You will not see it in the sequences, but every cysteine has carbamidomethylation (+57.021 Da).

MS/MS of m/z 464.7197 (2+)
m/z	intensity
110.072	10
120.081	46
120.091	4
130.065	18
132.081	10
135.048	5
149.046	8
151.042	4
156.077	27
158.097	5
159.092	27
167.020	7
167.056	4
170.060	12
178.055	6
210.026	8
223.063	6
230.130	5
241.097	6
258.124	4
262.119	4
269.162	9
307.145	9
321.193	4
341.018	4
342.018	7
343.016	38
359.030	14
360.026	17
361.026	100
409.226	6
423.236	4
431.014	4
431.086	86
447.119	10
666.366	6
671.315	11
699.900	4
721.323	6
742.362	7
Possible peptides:
1. WASWELH	0.65
Neutral mass: 927.425 Da
Fragment ions:
* 156.077 = y1 +H
* 269.162 = y2 +L
* 671.315 = y5 +SWE
* 742.362 = y6 +A
* 258.124 = b2 +WA
* 230.130 = a2
* 110.072 = immonium H
* 159.092 = immonium W

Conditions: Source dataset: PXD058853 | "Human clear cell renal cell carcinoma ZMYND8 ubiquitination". The specimen is from Homo sapiens. Enzymatic digestion was performed using trypsin. Mass spectrometer used: LTQ Orbitrap Elite. Multiply charged fragments may be listed at their singly charged m/z, since the data were charge-deconvoluted.